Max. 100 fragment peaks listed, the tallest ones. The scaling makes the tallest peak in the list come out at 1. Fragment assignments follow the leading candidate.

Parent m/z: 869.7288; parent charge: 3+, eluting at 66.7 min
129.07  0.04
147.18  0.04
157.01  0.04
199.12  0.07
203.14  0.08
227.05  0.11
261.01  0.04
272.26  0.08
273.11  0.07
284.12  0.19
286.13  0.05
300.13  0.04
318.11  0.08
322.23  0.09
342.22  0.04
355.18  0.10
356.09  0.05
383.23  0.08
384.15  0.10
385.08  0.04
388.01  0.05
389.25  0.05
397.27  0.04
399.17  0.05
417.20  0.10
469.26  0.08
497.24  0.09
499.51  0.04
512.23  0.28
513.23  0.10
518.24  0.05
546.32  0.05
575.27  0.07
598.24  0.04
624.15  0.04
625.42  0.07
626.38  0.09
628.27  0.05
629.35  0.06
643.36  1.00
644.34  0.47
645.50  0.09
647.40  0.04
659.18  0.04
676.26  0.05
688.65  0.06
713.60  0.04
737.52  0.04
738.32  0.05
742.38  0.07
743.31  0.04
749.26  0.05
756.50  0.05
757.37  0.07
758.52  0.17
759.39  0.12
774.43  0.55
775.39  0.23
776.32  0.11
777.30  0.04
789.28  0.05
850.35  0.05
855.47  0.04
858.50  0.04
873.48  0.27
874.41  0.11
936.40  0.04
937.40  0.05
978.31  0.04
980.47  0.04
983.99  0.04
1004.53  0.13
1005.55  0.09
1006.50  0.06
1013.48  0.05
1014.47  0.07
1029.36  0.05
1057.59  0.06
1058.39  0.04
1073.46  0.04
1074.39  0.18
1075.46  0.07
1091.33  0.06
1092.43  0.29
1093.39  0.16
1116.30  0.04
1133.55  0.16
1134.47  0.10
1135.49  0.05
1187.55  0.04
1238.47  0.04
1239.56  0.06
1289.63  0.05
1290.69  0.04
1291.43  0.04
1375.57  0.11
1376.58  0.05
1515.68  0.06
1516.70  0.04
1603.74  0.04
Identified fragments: 147.18 -> y1 +K, 546.32 -> y5, 643.36 -> y6 +P, 322.23 -> y6(2+), 774.43 -> y7 +M, 873.48 -> y8 +V, 1004.53 -> y9 +M, 1133.55 -> y10 +E, 1289.63 -> y12 +GV, 1515.68 -> y14 +PE, 758.52 -> y14(2+), 203.14 -> b2 +TT, 318.11 -> b3 +D, 417.20 -> b4 +V, 518.24 -> b5 +T, 575.27 -> b6 +G, 850.35 -> b8 +N(+0.98)C(+57.02), 1092.43 -> b10 +EL, 1375.57 -> b13 +PEG, 1603.74 -> b15 +VE, 129.07 -> y1-H2O, 625.42 -> y6-H2O, 626.38 -> y6-NH3, 757.37 -> y7-NH3, 855.47 -> y8-H2O, 300.13 -> b3-H2O, 399.17 -> b4-H2O, 1074.39 -> b10-H2O, 389.25 -> a4, 644.34 -> y6 M+1, 775.39 -> y7 M+1, 874.41 -> y8 M+1, 1005.55 -> y9 M+1, 1093.39 -> b10 M+1, 1134.47 -> y10 M+1, 1290.69 -> y12 M+1, 1376.58 -> b13 M+1, 1516.70 -> y14 M+1
Peptide call: TTDVTGN(+0.98)C(+57.02)ELPEGVEMVMPGDNIK (prob. 0.80); TTDVTGNC(+57.02)ELPEGVEMVMPGDNIK at M+1 (prob. 0.15)
Either deamidation, or the instrument picked a heavier isotope.
Measured neutral mass: 2606.165 Da

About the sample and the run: Proteolysis was carried out with trypsin. These are HCD spectra acquired on Orbitrap Fusion. Fragments were measured at unit resolution, so match them within 0.5 m/z.